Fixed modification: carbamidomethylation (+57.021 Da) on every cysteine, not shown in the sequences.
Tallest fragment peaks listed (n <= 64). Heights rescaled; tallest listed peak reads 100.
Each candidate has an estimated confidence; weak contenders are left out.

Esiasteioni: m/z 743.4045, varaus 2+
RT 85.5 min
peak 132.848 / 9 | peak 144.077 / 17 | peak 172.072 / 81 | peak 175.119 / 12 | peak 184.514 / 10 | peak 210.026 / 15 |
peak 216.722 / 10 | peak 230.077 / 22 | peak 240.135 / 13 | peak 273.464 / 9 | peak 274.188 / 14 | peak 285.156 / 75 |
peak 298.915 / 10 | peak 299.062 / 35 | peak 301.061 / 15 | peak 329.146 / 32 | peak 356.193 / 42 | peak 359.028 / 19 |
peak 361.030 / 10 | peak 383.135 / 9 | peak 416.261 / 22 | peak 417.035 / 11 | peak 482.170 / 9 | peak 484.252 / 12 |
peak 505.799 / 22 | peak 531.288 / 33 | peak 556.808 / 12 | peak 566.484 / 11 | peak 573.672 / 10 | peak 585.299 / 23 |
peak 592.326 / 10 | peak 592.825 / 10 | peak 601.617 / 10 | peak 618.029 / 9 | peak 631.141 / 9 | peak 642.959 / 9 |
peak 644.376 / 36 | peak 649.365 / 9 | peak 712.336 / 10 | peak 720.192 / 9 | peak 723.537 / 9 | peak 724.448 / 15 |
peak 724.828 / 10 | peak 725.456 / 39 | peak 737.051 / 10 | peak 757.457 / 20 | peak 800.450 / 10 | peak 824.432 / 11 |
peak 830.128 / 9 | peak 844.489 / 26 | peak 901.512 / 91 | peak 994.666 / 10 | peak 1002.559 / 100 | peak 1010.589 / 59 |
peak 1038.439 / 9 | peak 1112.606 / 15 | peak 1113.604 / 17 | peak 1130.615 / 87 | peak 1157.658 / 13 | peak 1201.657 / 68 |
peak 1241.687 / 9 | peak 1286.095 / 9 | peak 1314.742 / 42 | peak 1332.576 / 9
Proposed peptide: [Carbamyl]-QIAQTGSILDAAVR (90%)
Matched intensity: 61%; Backbone bonds with an ion: 12 of 13; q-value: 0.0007; From protein: Hypothetical periplasmic protein (cbdbA1106, A0A916NZK7); Protein positions: 141-154; Protein's organism: Dehalococcoides mccartyi; Observed mass: 1484.794 Da
Peak assignments:
144.08  a1
172.07  b1
175.12  y1
274.19  y2
285.16  b2
356.19  b3
416.26  y4
484.25  b4
531.29  y5
556.81  y11-H2O++
585.30  b5
592.33  y12-H2O++
592.83  y12-H2O++ isotope
644.38  y6
649.37  y13-NH3++
757.46  y7
824.43  b8-H2O
844.49  y8
901.51  y9
1002.56  y10
1112.61  y11-H2O
1113.60  y11-H2O isotope
1130.62  y11
1201.66  y12
1314.74  y13

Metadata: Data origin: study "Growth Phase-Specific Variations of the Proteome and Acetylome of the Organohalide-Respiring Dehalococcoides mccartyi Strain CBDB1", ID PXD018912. This one is from Dehalococcoides mccartyi CBDB1. The study examines how the proteome and the lysine acetylome of the organohalide-respiring bacterium Dehalococcoides mccartyi strain CBDB1 change across growth phases when it grows on 1,2,3-trichlorobenzene. Triplicate cultures were harvested in exponential and stationary phase. A second experiment also covered the inoculum and a control culture without electron acceptor, alongside transcript quantification of reductive dehalogenase genes. Sample details: strain: CBDB1; material: cells; medium: carbonate-buffered synthetic medium with acetate, hydrogen and 1,2,3-trichlorobenzene. The proteins had been digested by trypsin.